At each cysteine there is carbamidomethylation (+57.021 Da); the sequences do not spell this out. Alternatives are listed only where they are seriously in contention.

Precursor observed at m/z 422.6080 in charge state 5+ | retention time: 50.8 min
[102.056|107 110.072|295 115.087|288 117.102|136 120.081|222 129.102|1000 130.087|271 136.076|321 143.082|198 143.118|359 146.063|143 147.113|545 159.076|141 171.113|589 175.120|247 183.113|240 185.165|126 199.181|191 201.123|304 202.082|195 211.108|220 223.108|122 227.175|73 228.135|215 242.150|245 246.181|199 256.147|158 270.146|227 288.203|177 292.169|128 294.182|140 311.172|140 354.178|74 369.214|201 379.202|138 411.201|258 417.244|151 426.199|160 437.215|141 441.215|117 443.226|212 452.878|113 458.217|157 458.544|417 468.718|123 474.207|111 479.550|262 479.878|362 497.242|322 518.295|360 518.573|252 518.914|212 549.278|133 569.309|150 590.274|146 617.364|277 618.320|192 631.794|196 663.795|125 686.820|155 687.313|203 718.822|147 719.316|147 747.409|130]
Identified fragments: {"110.07": "immonium H", "120.08": "immonium F", "129.10": "y(1)-18", "130.09": "y(1)-17", "143.12": "a(2)", "147.11": "y(1)", "171.11": "b(2)", "242.15": "b(3)", "294.18": "y(2)", "311.17": "b(4)-18", "379.20": "y(6)-64(2+)", "411.20": "y(6)(2+)", "426.20": "b(5)-17", "441.22": "y(3)", "443.23": "b(5)", "468.72": "y(7)(2+)", "518.57": "y(12)(3+)", "569.31": "y(4)", "590.27": "y(9)(2+)", "631.79": "y(10)-64(2+)", "663.80": "y(10)(2+)", "718.82": "y(11)-18(2+)", "719.32": "y(11)-17(2+)"}
Top candidate: VAASNIVQM(+15.99)KDDHDKM(+15.99)FK (99%)
Mods: oxidation on M9 and oxidation on M16
Monoisotopic mass: 2108.0031 Da
Matched intensity: 42%
Bonds covered: 12 of 17
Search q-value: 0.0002
Source protein: Proteasome subunit beta type-2 (PSMB2, P49721)
Species: Homo sapiens

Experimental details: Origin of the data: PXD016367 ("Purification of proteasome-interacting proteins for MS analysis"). Sample species: Homo sapiens. Recorded for this sample: strain: HCT116; material: cells; genotype: PSMD6-EGFP-3xFLAG knock-in (homozygous); treatment: formaldehyde cross-linking 0.2%; extract: anti-FLAG pull-down, FLAG peptide elution. Cleavage enzyme: trypsin. Fragmentation: HCD; instrument: Q Exactive.